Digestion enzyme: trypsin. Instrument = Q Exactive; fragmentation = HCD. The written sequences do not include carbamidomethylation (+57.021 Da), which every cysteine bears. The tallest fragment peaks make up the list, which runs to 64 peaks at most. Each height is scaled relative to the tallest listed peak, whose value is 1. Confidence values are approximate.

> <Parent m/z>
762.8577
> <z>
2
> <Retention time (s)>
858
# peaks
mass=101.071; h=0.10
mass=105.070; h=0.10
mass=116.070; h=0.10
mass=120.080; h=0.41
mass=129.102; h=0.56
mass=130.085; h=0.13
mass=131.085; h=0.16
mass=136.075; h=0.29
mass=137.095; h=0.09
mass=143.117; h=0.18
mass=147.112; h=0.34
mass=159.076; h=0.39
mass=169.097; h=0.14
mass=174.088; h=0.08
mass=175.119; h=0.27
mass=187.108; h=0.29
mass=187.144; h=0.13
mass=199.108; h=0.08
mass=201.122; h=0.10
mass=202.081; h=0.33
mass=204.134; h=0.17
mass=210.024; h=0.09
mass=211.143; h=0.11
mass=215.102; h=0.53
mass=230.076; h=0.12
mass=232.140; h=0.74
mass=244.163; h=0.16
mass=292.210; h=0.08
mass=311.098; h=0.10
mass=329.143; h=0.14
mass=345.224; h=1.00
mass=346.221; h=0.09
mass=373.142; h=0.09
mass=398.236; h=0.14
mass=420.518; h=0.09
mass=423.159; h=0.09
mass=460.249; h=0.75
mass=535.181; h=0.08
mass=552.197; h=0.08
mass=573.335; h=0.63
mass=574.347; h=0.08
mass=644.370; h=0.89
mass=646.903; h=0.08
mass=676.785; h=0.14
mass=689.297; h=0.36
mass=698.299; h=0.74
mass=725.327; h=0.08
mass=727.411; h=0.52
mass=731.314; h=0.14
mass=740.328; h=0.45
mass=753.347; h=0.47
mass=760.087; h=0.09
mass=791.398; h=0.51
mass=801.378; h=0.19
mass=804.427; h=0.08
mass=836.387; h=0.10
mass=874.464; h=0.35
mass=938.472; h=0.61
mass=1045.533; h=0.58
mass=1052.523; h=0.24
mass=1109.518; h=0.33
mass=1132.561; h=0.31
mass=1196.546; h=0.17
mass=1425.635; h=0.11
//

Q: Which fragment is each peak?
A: 175.119 [y1], 232.140 [y2], 345.224 [y3], 460.249 [y4], 573.335 [y5], 644.370 [y6], 791.398 [y7], 938.472 [y8], 1052.523 [y9], 1425.635 [y13], 215.102 [b2], 329.143 [b3], 727.411 [y7-CH4SO], 1045.533 [y10-CH4SO], 187.108 [a2], 174.088 [int NS-CO], 202.081 [int NS], 230.076 [int DN], 120.080 [immonium F]

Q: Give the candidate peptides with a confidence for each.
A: VDNSGNFM(ox)ALDLGR
Match confidence: 99%

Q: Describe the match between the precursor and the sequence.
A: From the calculated m/z, 762.8592, an error of -2.0 ppm follows.